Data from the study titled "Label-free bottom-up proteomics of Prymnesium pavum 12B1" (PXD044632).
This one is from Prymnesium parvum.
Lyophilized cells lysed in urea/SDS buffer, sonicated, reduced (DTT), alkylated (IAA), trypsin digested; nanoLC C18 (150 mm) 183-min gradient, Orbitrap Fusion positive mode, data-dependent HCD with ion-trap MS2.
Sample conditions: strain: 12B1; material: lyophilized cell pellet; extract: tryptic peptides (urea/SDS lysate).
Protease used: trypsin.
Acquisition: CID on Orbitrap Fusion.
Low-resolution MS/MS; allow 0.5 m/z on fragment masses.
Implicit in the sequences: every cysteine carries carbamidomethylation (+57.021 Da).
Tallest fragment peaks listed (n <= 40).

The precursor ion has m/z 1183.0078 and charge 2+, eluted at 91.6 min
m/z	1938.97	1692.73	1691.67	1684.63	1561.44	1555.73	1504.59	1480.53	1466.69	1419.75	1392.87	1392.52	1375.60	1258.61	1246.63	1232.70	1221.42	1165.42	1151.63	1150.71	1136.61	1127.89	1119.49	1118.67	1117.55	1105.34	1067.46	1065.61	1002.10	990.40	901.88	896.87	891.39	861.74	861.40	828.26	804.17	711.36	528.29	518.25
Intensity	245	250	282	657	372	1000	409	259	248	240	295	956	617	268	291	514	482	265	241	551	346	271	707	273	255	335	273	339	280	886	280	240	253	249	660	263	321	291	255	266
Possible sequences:
1. VFVGDYEYCLEEGNEAEDVK	probable
Modifications: only the fixed ones | Elemental formula: C103H149N23O39S | Precursor mass error: -3.9 ppm | Matched intensity: 49% | Backbone bonds with an ion: 9 of 19 | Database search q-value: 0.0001 | From protein: Malonyl-CoA:ACP transacylase (MAT) domain-containing protein (AB1Y20_014142, A0AB34IFB6) | Position in protein: 58-77 | Neutral mass: 2364.001 Da | Residues the ladder does not order: V1-D5, N14-K20
What each peak is:
- 518.25: b5
- 804.17: y7
- 861.40: y8
- 990.40: y9
- 1119.49: y10
- 1232.70: y11
- 1246.63: b10
- 1375.60: b11
- 1392.52: y12
- 1504.59: b12
- 1555.73: y13
- 1561.44: b13
- 1684.63: y14